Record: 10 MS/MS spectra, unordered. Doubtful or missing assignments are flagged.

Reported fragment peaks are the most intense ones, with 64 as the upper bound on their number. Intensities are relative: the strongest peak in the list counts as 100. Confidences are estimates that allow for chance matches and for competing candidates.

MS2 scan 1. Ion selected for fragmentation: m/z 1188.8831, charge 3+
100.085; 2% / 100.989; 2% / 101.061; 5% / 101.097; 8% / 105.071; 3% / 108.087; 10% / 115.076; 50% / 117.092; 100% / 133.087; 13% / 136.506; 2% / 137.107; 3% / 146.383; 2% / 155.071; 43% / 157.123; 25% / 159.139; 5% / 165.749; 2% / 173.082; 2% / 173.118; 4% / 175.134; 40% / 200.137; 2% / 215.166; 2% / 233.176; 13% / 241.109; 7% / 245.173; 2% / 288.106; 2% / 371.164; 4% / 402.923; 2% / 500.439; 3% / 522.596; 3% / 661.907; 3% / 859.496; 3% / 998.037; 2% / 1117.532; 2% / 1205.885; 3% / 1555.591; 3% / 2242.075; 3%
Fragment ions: nothing assigned
Candidate peptides: no confident match

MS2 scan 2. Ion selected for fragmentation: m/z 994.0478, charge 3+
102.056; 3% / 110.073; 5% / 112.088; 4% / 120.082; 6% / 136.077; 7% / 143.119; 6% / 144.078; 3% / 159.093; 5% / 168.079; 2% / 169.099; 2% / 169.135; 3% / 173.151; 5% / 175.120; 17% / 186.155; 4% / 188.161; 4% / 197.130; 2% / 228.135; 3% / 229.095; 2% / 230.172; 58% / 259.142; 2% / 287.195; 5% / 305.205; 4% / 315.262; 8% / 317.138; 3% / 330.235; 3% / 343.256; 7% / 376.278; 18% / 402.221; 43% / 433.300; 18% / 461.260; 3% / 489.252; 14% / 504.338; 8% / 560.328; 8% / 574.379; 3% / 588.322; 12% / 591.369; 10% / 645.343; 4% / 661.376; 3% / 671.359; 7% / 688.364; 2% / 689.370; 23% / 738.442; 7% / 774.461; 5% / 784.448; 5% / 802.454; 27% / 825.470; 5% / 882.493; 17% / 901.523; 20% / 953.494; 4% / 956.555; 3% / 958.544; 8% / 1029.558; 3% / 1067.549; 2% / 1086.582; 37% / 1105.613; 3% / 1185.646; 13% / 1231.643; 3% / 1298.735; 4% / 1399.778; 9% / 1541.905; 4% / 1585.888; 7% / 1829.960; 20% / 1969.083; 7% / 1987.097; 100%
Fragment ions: nothing assigned
Candidate peptides: no confident match

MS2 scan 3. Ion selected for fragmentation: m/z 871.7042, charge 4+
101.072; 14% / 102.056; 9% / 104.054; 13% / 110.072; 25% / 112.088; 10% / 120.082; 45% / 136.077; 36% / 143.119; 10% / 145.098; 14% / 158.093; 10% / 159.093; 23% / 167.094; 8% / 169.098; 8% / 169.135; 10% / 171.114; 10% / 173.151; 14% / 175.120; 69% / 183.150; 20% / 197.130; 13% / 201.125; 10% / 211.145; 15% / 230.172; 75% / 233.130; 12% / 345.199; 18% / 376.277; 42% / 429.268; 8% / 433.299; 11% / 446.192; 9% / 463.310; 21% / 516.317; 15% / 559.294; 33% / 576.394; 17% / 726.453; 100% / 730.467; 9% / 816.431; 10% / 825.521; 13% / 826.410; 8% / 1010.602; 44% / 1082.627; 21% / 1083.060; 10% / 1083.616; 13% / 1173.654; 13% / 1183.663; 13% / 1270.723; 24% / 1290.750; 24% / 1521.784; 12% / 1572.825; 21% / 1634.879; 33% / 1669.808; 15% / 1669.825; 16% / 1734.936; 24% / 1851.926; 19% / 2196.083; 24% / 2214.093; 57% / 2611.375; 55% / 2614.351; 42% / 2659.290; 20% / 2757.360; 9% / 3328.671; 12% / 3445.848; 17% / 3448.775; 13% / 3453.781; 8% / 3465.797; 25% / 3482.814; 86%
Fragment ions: nothing assigned
Candidate peptides: no confident match

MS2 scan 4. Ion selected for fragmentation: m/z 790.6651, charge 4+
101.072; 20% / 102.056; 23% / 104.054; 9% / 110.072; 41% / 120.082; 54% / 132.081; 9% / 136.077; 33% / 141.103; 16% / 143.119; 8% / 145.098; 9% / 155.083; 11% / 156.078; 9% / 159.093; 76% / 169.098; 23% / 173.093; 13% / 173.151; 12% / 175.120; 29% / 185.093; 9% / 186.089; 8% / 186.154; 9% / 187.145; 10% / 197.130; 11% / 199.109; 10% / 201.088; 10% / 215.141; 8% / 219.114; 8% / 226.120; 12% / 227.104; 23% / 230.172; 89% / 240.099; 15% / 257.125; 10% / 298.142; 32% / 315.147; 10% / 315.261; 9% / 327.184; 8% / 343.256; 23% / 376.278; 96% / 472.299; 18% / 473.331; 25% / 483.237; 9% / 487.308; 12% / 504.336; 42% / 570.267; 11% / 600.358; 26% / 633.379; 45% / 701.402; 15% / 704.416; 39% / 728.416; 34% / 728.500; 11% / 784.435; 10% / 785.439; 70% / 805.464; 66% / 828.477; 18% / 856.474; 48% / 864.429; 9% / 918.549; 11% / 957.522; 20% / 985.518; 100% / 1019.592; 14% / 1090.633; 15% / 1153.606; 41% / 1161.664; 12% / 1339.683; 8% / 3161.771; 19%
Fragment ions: 376.28 y1 +K(+229.16), 504.34 y2 +Q, 633.38 y3 +E, 704.42 y4 +A, 805.46 y5 +T, 918.55 y6 +I, 1019.59 y7 +T, 1090.63 y8 +A, 1161.66 y9 +A, 343.26 b1 +(+229.16)-L, 472.30 b2 +E, 600.36 b3 +Q, 728.42 b4 +Q, 785.44 b5 +G, 856.47 b6 +A, 985.52 b7 +E, 1153.61 b9 +PA, 1339.68 b10 +W, 487.31 y2-17, 315.26 a1, 828.48 a6, 957.52 a7, 141.10 int. PA-28, 145.10 int. AT-28, 155.08 int. AT-18, 169.10 int. PA, 173.09 int. AT, 185.09 int. SP, 186.09 int. QG, 187.15 int. TI-28, 197.13 int. TI-18, 199.11 int. EP-28, 201.09 int. AE, 215.14 int. TI, 219.11 int. AF, 227.10 int. EP, 257.13 int. QQ, 298.14 int. AEP, 315.15 int. WQ, 483.24 int. PAWQ, 570.27 int. PAWQS, 101.07 immonium Q, 102.06 immonium E, 120.08 immonium F, 159.09 immonium W, 230.17 tag ion
Candidate peptides:
#1 (+229.16)-LEQQGAEPAWQSPEAFAATITAEQK(+229.16) | 99%
Elemental formula: C135[13C]8H221N33[15N]2O45 | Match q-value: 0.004

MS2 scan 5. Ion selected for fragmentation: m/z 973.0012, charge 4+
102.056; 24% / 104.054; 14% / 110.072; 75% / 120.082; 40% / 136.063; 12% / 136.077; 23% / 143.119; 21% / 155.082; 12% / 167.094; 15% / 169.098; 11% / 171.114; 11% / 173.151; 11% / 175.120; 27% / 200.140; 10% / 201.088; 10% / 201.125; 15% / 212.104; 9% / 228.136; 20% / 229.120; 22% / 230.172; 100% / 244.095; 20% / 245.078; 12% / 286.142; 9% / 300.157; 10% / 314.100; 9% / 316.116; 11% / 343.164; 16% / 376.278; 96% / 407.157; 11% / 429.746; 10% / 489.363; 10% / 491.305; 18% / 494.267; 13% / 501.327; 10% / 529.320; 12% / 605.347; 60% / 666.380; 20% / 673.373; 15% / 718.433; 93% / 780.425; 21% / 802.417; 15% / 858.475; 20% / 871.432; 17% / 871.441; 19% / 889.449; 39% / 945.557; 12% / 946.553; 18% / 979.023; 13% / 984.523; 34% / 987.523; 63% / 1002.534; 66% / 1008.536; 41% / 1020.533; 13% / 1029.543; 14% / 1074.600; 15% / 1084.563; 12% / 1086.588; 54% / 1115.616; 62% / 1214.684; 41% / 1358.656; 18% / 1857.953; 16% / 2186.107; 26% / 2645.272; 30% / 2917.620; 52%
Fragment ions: 376.28 y1 +K(+229.16), 491.31 y2 +D, 605.35 y3 +N, 718.43 y4 +L, 945.56 y6 +NI, 1074.60 y7 +E, 673.37 b5, 802.42 b6 +E, 889.45 b7 +S, 1002.53 b8 +I, 1115.62 b9 +L, 1214.68 b10 +V, 2186.11 b19, 2645.27 b23, 1358.66 b24(2+) +A, 871.43 b7-18, 984.52 b8-18, 1084.56 b19-18(2+), 143.12 int. AV-28, 171.11 int. AV, 200.14 int. NI-28, 201.09 int. EA, 201.13 int. SI, 228.14 int. NI, 229.12 int. VE, 244.10 int. QD, 245.08 int. DE, 300.16 int. EAV, 316.12 int. DEA, 343.16 int. VEN, 102.06 immonium E, 110.07 immonium H, 120.08 immonium F, 230.17 tag ion
Candidate peptides:
#1 (+229.16)-TAGVDESILVFEGTAHVTESQDEAVENILNDK(+229.16) | 90%
Elemental formula: C162[13C]8H272N40[15N]2O61 | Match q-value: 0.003

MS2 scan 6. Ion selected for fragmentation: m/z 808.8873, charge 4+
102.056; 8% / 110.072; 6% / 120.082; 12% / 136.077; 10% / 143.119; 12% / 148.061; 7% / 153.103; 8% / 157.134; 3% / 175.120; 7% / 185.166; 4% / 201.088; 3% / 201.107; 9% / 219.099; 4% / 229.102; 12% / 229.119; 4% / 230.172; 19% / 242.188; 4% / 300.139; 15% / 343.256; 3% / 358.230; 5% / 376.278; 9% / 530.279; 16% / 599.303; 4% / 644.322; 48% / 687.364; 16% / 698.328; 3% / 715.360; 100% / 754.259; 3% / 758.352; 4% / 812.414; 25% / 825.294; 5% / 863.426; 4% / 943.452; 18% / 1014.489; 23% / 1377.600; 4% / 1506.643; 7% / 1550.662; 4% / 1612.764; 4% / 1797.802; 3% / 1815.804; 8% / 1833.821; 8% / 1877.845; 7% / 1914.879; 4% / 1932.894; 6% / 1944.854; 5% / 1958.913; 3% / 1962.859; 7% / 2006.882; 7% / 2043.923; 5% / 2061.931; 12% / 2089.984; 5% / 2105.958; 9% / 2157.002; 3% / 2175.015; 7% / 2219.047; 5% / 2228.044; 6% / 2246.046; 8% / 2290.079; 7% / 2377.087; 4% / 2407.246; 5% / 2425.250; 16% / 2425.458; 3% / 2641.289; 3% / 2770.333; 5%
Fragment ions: 175.12 y1 +R, 2157.00 y19, 358.23 b1 +(+229.16)-Q, 530.28 b3 +GD, 2006.88 b17-17, 102.06 immonium E, 110.07 immonium H, 120.08 immonium F, 230.17 tag ion
Candidate peptides:
#1 (+229.16)-QGDMDQATVFSEDPAAMARHWVEQGAR | 25%

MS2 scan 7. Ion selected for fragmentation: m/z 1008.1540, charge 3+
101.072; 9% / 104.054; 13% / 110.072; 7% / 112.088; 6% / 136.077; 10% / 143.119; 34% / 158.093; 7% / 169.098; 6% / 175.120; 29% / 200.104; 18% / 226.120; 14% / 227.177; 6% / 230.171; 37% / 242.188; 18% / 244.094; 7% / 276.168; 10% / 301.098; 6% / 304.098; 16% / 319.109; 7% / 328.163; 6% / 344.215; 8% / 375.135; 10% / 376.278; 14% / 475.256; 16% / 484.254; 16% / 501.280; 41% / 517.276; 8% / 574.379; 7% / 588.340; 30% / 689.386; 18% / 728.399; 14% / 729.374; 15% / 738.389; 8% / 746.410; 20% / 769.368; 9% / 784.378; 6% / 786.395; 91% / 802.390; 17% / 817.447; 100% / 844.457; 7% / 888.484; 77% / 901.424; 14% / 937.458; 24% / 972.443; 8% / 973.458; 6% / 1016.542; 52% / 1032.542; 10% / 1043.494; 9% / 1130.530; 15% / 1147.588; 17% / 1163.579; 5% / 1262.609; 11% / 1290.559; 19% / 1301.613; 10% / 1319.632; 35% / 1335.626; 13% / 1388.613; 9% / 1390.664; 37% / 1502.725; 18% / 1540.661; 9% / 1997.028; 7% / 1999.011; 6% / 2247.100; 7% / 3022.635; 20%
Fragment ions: 175.12 y1 +R, 276.17 y2 +T, 501.28 y4 +PQ, 729.37 y6 +PM, 786.40 y7 +G, 901.42 y8 +D, 1043.49 y10 +AA, 1130.53 y11 +S, 1290.56 y12 +C(+57.02), 1502.73 y14 +LV, 344.22 b1 +(+229.16)-N, 475.26 b2 +M, 588.34 b3 +I, 689.39 b4 +T, 746.41 b5 +G, 817.45 b6 +A, 888.48 b7 +A, 1016.54 b8 +Q, 1163.58 b9 +M(+15.99), 1335.63 b11 +DG, 158.09 y1-17, 484.25 y4-17, 769.37 y7-17, 728.40 b5-18, 200.10 int. AQ, 226.12 int. PQ, 227.18 int. IL, 244.09 int. DGA, 301.10 int. C(+57.02)SA-18, 319.11 int. C(+57.02)SA, 328.16 int. GAAQ, 101.07 immonium Q, 104.05 immonium M, 112.09 immonium R-17, 230.17 tag ion
Candidate peptides:
#1 (+229.16)-NMITGAAQM(+15.99)DGAILVC(+57.02)SAADGPMPQTR as its M+1 isotope | 90%
Elemental formula: C121[13C]4H210N35[15N]O42S4

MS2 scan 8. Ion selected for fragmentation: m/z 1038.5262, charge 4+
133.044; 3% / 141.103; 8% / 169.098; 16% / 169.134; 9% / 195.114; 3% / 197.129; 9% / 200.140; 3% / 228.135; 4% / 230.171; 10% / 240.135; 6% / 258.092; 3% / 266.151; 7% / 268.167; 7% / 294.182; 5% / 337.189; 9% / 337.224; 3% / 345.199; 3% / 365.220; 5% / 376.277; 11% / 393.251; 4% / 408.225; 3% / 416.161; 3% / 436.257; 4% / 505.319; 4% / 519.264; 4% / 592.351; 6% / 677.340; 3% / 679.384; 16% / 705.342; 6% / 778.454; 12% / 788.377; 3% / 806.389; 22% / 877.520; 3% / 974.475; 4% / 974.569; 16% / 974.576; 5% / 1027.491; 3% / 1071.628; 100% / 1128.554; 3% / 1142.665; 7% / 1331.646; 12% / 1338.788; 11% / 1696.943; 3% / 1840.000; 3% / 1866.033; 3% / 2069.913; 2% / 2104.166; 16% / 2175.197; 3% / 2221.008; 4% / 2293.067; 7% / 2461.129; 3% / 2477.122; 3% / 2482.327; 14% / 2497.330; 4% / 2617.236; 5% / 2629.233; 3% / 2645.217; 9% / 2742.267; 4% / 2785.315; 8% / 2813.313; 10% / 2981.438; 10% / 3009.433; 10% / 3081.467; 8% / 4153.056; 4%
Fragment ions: nothing assigned
Candidate peptides: no peptide assigned

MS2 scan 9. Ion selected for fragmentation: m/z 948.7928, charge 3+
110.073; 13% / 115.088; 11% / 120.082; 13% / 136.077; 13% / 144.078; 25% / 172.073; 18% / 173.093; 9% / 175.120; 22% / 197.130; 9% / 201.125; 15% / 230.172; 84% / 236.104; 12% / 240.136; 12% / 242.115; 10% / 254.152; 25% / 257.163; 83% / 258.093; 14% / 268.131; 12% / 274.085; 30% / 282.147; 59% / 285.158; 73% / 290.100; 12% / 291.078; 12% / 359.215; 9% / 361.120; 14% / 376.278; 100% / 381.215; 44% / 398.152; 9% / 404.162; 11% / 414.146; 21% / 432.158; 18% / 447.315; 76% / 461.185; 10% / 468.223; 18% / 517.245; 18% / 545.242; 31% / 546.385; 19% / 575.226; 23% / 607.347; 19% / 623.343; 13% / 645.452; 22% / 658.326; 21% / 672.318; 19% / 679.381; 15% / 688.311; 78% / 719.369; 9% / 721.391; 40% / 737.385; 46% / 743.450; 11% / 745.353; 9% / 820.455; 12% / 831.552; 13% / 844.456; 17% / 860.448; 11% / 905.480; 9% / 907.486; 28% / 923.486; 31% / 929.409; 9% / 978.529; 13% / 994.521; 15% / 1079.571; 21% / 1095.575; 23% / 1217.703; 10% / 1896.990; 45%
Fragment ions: nothing assigned
Candidate peptides: none found

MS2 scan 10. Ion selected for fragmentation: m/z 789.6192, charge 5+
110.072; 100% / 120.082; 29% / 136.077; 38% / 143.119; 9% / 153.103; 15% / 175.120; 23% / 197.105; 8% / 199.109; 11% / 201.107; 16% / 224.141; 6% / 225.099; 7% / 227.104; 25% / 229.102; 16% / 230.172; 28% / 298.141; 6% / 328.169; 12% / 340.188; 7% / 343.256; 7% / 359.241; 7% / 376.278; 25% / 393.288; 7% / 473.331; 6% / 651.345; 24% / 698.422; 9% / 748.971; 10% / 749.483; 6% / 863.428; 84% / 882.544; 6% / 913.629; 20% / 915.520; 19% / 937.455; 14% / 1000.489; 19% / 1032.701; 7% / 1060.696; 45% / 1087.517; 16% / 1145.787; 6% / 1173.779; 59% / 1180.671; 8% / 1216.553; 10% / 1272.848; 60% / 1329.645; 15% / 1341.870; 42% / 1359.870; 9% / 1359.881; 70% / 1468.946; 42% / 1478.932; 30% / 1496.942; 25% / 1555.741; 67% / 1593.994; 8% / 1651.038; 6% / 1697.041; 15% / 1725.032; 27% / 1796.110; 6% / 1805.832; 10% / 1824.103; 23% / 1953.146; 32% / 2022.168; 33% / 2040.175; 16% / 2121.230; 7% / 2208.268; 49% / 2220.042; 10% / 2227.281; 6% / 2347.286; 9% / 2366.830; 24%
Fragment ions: 175.12 y1 +R, 359.24 y3 +LA, 651.35 y5 +YE, 863.43 y7 +PD, 1000.49 y8 +H, 1087.52 y9 +S, 1216.55 y10 +E, 1329.65 y11 +L, 1555.74 y13 +PE, 1805.83 y15 +SY, 2220.04 y19, 393.29 b3(2+) +(+229.16)-K(+229.16)VV, 913.63 b4 +Q, 1060.70 b5 +F, 1173.78 b6 +L, 1272.85 b7 +V, 1359.88 b8 +S, 1496.94 b9 +H, 748.97 b9(2+), 1593.99 b10 +P, 1725.03 b11 +M, 1824.10 b12 +V, 1953.15 b13 +E, 2040.18 b14 +S, 1341.87 b8-18, 1478.93 b9-18, 2022.17 b14-18, 2121.23 b15-18, 2208.27 b16-18, 1032.70 a5, 1145.79 a6, 1468.95 a9, 1697.04 a11, 1796.11 a12, 197.11 int. SH-28, 199.11 int. PE-28, 201.11 int. PM-28, 225.10 int. SH, 227.10 int. PE, 229.10 int. PM, 328.17 int. PMV, 340.19 int. PEL, 110.07 immonium H, 120.08 immonium F, 136.08 immonium Y, 230.17 tag ion
Candidate peptides:
#1 (+229.16)-K(+229.16)VVQFLVSHPMVESVSYPELESHPDYELAR | 99%
Elemental formula: C174[13C]8H281N41[15N]2O52S | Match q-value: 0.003

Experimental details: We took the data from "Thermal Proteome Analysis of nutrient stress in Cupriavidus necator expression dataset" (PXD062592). Source organism: Cupriavidus necator H16. Proteins were cut into peptides with trypsin. What were the spectra measured on? Q Exactive. Where isotope peaks gave a fragment's charge, it was converted to its singly charged m/z.